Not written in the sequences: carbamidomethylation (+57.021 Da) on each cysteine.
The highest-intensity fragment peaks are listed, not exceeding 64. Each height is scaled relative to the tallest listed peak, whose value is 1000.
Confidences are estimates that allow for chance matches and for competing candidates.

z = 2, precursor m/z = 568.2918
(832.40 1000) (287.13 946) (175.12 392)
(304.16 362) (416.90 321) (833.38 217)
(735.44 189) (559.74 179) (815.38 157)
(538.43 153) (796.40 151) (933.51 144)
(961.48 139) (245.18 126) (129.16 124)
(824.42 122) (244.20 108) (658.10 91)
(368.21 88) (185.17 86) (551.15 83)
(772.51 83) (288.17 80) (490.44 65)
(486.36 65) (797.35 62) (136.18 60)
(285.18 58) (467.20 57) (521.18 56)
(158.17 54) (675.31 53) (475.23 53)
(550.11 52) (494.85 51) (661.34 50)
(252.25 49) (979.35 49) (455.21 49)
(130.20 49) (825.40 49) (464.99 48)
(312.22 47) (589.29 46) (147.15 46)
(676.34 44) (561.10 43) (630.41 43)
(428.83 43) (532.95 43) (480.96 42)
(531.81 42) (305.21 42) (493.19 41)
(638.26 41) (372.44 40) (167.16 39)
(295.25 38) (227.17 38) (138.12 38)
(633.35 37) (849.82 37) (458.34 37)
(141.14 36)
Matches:
1. FRPPYYHR - 0.99
Molecular formula: C55H74N16O11
Calculated mass: 1134.5723 Da
Precursor error: -2.9 ppm
Matched intensity: 65%
Backbone bonds with an ion: 7 of 7
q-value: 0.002
Organism: Homo sapiens
Observed mass: 1134.569 Da
Residues whose order the peaks leave open: none
Assignments: Y immonium = 136.18; y1-17 = 158.17; y1 = 175.12; b2-17 = 287.13; y2-17 = 295.25; b2 = 304.16; y2 = 312.22; y5^2 = 368.21; y6^2 = 416.90; y3 = 475.23; y7^2 = 494.85; a5 = 633.35; y4 = 638.26; b5 = 661.34; y5 = 735.44; a6 = 796.40; y6-17 = 815.38; b6 = 824.42; b6 13C = 825.40; y6 = 832.40; y6 13C = 833.38; a7 = 933.51; b7 = 961.48

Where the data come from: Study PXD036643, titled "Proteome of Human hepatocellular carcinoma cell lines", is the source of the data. Sample organism: Homo sapiens. The protease used was trypsin. Data were collected with HCD fragmentation on Q Exactive HF. MS2 resolution: low (0.5 m/z tolerance).